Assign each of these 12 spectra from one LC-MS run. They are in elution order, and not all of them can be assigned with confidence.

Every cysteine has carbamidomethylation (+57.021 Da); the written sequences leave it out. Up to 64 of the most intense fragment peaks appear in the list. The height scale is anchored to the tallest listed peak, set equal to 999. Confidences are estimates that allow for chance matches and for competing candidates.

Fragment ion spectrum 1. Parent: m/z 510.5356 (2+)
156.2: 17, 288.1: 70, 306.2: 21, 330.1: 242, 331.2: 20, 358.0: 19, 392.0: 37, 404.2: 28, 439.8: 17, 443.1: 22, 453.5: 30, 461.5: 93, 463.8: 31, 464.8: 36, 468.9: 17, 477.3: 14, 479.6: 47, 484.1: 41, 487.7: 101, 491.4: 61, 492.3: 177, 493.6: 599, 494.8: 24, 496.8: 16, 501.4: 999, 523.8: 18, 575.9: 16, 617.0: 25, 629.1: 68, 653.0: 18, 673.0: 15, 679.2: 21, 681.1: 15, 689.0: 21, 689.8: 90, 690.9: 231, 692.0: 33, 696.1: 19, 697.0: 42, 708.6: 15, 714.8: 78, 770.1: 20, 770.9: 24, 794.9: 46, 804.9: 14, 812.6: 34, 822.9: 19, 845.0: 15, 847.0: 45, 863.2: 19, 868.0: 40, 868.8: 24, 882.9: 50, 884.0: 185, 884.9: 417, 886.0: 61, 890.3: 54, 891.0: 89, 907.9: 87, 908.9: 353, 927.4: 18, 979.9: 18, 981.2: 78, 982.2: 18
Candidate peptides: unassigned

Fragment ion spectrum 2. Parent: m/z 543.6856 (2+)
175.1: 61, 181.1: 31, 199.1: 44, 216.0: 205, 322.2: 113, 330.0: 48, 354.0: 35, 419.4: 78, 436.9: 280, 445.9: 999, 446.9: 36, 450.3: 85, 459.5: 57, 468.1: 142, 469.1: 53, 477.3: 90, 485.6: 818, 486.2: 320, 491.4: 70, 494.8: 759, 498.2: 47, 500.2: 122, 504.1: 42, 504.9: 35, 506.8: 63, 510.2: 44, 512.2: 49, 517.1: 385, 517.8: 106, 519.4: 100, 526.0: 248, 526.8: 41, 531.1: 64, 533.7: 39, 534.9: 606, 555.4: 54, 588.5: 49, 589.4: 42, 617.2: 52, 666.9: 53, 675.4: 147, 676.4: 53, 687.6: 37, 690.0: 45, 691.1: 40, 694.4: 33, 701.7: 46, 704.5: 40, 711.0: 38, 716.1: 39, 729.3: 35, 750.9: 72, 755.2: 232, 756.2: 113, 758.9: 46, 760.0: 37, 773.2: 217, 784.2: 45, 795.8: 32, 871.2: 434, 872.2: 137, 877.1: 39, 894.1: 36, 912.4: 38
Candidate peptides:
  SQS(ph)SS(ph)QFR [moderate]
  SQSS(ph)S(ph)QFR [very low]
Peak identities for the first candidate: y1 at 175.1; b2-NH3 at 199.1; b2 at 216.0; y2 at 322.2; y3 at 450.3; precursor-H3PO4 2+ at 494.8; y7 2+ at 500.2; y4-H3PO4 at 519.4; precursor-H2O 2+ at 534.9; y4 at 617.2; y6-H3PO4 at 773.2; y6 at 871.2; y6 isotope at 872.2; b7 at 912.4

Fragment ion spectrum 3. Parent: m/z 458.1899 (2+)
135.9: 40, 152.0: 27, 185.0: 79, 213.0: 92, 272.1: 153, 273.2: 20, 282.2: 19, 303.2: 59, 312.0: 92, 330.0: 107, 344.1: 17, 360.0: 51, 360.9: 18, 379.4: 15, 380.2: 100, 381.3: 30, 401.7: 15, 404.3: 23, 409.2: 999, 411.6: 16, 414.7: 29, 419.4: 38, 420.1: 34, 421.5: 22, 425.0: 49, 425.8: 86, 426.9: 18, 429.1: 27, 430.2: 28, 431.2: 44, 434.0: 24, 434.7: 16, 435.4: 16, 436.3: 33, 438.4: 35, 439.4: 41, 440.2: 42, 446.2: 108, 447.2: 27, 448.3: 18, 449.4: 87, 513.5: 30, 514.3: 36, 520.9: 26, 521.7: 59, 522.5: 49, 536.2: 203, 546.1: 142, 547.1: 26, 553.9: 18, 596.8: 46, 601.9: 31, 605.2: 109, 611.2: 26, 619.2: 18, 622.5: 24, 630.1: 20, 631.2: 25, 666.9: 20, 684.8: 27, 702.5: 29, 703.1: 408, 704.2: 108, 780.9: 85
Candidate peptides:
  VIS(ph)PS(ph)PR [very high]
Peak identities: b2 at 213.0; y2 at 272.1; b3-H3PO4 at 282.2; b3 at 380.2; b3 isotope at 381.3; precursor-H3PO4 2+ at 409.2; precursor-H2O 2+ at 449.4; y4 at 536.2; b5-H3PO4 at 546.1; b5-H3PO4 isotope at 547.1; y5-H3PO4 at 605.2; y5 at 703.1; y5 isotope at 704.2

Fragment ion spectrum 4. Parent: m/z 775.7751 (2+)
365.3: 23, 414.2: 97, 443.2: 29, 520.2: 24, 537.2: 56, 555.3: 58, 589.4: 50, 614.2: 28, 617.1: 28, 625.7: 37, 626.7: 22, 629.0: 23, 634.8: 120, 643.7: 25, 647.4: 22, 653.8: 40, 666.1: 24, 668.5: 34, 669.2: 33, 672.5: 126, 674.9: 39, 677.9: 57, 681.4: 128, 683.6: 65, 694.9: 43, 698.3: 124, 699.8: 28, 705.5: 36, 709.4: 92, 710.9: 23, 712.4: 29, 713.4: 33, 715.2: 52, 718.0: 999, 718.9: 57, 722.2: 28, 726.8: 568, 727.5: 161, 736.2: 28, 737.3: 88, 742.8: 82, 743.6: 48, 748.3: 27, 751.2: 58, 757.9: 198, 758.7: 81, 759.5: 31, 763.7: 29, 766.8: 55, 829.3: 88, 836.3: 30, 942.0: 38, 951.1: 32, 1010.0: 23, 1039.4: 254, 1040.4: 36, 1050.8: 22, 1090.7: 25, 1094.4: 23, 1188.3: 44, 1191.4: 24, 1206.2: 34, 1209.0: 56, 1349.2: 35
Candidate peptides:
  SPCS(ph)PLNCGSS(ph)PK [low]
  S(ph)PCSPLNCGSS(ph)PK [very low]
  SPCS(ph)PLNCGS(ph)SPK [very low]
Peak identities for the first candidate: b4-H3PO4 at 414.2; y9 2+ at 520.2; y5-H2O at 537.2; y5 at 555.3; y11-H3PO4 2+ at 634.8; y6-NH3 at 698.3; y6 at 715.2; b6 at 722.2; precursor-H3PO4 2+ at 726.8; y7 at 829.3; b7 at 836.3; y9 at 1039.4; y9 isotope at 1040.4

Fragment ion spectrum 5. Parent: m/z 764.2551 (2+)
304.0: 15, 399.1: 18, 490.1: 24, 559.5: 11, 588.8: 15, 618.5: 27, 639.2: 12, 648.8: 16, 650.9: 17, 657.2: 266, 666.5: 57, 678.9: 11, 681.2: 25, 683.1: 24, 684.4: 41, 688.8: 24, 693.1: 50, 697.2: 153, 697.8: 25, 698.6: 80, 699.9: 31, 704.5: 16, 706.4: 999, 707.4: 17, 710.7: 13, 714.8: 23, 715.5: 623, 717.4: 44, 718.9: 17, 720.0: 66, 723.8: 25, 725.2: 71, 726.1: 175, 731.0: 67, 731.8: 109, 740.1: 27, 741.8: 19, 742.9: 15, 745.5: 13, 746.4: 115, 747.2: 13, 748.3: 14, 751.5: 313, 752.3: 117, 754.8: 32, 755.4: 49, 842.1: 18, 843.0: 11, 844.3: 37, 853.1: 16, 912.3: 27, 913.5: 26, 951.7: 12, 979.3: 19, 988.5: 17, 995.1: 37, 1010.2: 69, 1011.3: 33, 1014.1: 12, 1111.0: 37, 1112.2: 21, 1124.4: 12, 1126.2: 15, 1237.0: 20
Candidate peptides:
  GTEETS(ph)WS(ph)GEER [moderate]
  GT(ph)EETSWS(ph)GEER [very low]
  GTEET(ph)SWS(ph)GEER [very low]
Peak identities for the first candidate: y5 at 657.2; precursor-H3PO4 2+ at 715.5; precursor-H2O 2+ at 755.4; y7-H3PO4 at 912.3; b10-H3PO4 at 1126.2

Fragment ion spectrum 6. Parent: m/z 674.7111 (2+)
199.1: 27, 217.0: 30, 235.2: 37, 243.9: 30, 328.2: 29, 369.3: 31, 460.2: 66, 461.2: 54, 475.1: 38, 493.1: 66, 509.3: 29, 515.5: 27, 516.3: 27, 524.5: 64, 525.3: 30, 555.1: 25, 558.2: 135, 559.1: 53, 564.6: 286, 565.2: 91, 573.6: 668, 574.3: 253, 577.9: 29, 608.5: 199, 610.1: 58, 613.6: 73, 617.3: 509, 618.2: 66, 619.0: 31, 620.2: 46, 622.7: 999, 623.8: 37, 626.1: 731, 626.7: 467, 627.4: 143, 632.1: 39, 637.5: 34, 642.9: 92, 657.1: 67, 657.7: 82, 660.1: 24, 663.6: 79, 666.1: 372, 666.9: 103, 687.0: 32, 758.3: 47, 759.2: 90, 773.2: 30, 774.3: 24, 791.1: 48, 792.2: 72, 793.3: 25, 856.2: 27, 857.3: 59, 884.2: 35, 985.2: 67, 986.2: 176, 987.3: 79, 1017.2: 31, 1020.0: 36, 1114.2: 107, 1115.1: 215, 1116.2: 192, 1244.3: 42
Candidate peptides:
  RS(ph)SFS(ph)MEEES [low]
  RSS(ph)FS(ph)MEEES [low]
Peak identities for the first candidate: y2-H2O at 217.0; y2 at 235.2; b4-H3PO4 at 460.2; y4-H2O at 475.1; y4 at 493.1; b4 at 558.2; b4 isotope at 559.1; b9-H3PO4 2+ at 573.6; precursor-H3PO4 2+ at 626.1; b5-H3PO4 at 627.4; precursor-H2O 2+ at 666.1; b6-H3PO4 at 758.3; y6-H2O at 773.2; y6 at 791.1; b6 at 856.2; b7 at 985.2; b8 at 1114.2

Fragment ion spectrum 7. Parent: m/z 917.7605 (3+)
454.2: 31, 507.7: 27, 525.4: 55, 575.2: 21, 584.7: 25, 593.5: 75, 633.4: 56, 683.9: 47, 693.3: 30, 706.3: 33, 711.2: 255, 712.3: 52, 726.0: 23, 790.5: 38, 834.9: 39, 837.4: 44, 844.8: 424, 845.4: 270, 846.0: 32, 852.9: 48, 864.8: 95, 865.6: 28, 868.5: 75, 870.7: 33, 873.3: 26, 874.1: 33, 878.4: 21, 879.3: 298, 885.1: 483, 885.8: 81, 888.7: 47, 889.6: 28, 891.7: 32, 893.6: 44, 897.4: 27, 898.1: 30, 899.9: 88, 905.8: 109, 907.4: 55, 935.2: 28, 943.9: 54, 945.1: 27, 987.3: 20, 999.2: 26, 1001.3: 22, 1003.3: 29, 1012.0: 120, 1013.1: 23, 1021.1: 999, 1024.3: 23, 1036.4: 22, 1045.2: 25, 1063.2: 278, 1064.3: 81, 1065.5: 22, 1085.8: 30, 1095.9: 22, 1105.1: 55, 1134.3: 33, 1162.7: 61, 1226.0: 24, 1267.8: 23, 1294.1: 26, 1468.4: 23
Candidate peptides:
  LGEQGPEPGPTPPQT(ph)PT(ph)PPSTPPLAK [very low]
  LGEQGPEPGPTPPQTPT(ph)PPST(ph)PPLAK [very low]
  LGEQGPEPGPTPPQT(ph)PTPPST(ph)PPLAK [very low]
Peak identities for the first candidate: y5 at 525.4; b7 at 711.2; b7 isotope at 712.3; y15 2+ at 844.8; precursor-H3PO4 3+ at 885.1; y9 at 907.4; y17 2+ at 943.9; y19-H2O 2+ at 1012.0; y19 2+ at 1021.1; y20-H3PO4 2+ at 1036.4; b20 2+ or b11 at 1063.2

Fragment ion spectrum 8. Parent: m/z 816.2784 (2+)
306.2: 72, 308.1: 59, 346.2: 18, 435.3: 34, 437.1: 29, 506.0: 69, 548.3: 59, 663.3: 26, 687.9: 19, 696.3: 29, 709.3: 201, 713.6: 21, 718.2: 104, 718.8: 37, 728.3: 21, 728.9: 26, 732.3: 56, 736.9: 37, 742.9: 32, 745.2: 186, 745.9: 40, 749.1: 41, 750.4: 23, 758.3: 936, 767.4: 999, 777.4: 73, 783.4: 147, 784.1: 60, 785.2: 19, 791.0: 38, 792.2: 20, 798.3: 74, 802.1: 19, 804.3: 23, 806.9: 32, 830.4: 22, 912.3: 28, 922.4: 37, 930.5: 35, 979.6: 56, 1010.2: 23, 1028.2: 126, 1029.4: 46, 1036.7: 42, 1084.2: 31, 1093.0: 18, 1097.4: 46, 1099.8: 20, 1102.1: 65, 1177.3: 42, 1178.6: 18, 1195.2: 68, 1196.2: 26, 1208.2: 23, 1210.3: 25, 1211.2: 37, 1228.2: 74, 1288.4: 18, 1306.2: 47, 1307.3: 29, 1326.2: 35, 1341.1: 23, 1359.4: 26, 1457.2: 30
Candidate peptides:
  FCES(ph)PTS(ph)DLEMR [high]
  FCES(ph)PT(ph)SDLEMR [very low]
Peak identities for the first candidate: y2 at 306.2; b2 at 308.1; y3 at 435.3; b3 at 437.1; y4 at 548.3; y5 at 663.3; y6-H3PO4 at 732.3; y11 2+ at 742.9; precursor-H3PO4 2+ at 767.4; y6 at 830.4; y8-H3PO4 at 930.5; b8 at 1084.2; y9-H3PO4 at 1097.4; y9-H2O at 1177.3; b11-H3PO4 at 1359.4

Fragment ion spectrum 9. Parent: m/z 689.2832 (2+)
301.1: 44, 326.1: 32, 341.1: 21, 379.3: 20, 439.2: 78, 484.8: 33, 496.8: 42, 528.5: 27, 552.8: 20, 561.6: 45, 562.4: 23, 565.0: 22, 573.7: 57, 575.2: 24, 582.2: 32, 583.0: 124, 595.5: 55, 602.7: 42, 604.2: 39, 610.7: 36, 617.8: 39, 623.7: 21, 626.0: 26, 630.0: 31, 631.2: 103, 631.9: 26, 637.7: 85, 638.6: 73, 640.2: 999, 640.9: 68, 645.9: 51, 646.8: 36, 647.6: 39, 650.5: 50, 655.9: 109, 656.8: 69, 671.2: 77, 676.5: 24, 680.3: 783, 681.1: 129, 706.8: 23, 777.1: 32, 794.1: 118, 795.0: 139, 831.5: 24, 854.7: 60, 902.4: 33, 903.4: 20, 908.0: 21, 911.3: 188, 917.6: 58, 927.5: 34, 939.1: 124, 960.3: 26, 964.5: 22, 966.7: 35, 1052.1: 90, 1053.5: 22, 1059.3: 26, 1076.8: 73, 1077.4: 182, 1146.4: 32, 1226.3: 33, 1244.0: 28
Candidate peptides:
  IIVLDQS(ph)DLS(ph)D [very high]
Peak identities: y2 at 301.1; b3 at 326.1; b4 at 439.2; precursor-H3PO4 2+ at 640.2; precursor-H2O 2+ at 680.3; y7 at 939.1; b8 at 964.5; y8 at 1052.1; y9-H3PO4 at 1053.5; b9 at 1077.4; b10-H3PO4 at 1146.4

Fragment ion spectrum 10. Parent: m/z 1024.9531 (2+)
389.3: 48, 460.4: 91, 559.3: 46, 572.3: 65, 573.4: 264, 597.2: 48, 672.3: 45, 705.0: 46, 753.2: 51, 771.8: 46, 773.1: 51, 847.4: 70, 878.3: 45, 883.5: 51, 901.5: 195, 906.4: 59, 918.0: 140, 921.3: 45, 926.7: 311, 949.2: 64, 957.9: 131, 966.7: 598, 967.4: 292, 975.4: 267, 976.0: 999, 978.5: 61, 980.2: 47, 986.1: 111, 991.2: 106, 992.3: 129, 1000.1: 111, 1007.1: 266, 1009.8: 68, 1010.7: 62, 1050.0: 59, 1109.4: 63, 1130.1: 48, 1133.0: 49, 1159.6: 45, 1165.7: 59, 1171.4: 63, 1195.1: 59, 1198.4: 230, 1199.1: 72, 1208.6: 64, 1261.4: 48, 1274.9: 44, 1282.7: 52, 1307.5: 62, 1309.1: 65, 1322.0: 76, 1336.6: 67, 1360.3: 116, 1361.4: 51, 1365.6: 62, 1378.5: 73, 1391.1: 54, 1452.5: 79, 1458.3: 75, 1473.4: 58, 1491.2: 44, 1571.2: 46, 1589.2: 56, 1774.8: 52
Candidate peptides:
  ASVGS(ph)DSS(ph)PAEQTVLATLR [low]
  AS(ph)VGSDSS(ph)PAEQTVLATLR [very low]
  ASVGSDS(ph)S(ph)PAEQTVLATLR [very low]
  ASVGS(ph)DS(ph)SPAEQTVLATLR [very low]
Peak identities for the first candidate: y3 at 389.3; y4 at 460.4; y5 at 573.4; b6 at 597.2; y6 at 672.3; b8-H3PO4 at 753.2; y16-H3PO4 2+ at 847.4; y8-H2O at 883.5; y8 at 901.5; b10-H3PO4 at 921.3; precursor-H3PO4 2+ at 976.0; a10 at 991.2; y11 at 1198.4; b13-NH3 at 1360.3; b13-NH3 isotope at 1361.4; y12 at 1365.6; b14-H3PO4 at 1378.5; y16-NH3 at 1774.8

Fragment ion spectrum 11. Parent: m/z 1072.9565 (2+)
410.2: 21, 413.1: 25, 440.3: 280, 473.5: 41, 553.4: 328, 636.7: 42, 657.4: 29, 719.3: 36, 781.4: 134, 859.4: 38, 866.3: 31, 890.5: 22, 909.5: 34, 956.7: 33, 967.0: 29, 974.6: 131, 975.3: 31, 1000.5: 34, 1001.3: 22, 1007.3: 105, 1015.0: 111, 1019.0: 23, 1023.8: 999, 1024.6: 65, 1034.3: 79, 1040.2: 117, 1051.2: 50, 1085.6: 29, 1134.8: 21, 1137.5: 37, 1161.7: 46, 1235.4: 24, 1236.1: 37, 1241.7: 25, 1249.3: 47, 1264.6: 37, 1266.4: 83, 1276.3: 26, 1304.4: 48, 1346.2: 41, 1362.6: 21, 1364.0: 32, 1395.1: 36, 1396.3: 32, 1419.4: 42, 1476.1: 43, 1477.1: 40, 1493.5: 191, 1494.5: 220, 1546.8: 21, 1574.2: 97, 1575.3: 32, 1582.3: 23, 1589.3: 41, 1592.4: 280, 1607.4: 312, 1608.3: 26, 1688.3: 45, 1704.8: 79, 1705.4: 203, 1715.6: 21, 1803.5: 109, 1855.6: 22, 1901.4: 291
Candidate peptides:
  SEVNS(ph)EDS(ph)DIQEVLPVPK [moderate]
  S(ph)EVNSEDS(ph)DIQEVLPVPK [very low]
Peak identities for the first candidate: b4-NH3 at 413.1; y4 at 440.3; y5 at 553.4; y7 at 781.4; y15-H3PO4 2+ at 866.3; y8 at 909.5; precursor-H3PO4 2+ at 1023.8; y10 at 1137.5; b10 at 1236.1; b11-H3PO4 at 1266.4; y11 at 1304.4; b11-H2O at 1346.2; b12 at 1493.5; b13-H3PO4 at 1494.5; b13-H2O at 1574.2; b13 at 1592.4; b14-H3PO4 at 1607.4; b14-H3PO4 isotope at 1608.3; b15-H3PO4 at 1704.8; b14 at 1705.4; y14 at 1715.6; b16-H3PO4 at 1803.5; b16 at 1901.4

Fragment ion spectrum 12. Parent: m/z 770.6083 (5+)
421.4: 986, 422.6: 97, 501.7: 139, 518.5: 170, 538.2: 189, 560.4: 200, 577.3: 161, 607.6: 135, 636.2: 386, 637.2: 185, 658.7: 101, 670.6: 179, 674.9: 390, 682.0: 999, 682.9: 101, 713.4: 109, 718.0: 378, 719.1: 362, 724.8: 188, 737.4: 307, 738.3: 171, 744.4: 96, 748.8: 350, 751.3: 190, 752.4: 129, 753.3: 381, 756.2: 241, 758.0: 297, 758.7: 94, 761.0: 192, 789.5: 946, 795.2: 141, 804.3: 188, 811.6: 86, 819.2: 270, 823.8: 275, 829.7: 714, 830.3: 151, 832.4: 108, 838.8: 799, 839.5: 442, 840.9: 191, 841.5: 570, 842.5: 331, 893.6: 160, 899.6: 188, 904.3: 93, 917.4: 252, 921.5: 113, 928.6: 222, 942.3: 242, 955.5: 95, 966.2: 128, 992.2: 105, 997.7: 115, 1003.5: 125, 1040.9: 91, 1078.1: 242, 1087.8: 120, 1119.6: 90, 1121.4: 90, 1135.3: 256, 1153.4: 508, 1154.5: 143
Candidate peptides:
  AS(ph)PATQPPPLLPPSTPGPDATVVGSAPTPLLPPSATAAVK [moderate]
  ASPAT(ph)QPPPLLPPSTPGPDATVVGSAPTPLLPPSATAAVK [very low]
Peak identities for the first candidate: y9 2+ at 421.4; b6-H3PO4 at 538.2; y6 at 560.4; b6 at 636.2; b6 isotope at 637.2; y14 2+ at 682.0; y8 at 744.4; precursor-H3PO4 5+ at 751.3; y16 2+ at 761.0; y17 2+ at 789.5; b8 at 830.3; y9 at 841.5; y9 isotope at 842.5; b23-H3PO4 2+ at 1087.8; b11 at 1153.4; b11 isotope at 1154.5

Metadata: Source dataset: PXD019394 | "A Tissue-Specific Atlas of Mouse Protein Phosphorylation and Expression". Material from Mus musculus was analysed. Part of a tissue atlas of mouse protein expression and phosphorylation across nine tissues. These runs hold brain protein expression profiled by GeLC-MS, with 12 gel slices, and testis phosphoproteome profiled by SCX fractionation and IMAC enrichment, with 12 fractions each injected twice. The sample: run type: fraction series; material: testis; extract: phosphopeptides, SCX-IMAC enrichment; fraction: 2. enzyme=trypsin. Measured on LTQ Orbitrap (CID). The fragment scans are low resolution (about ±0.5 m/z).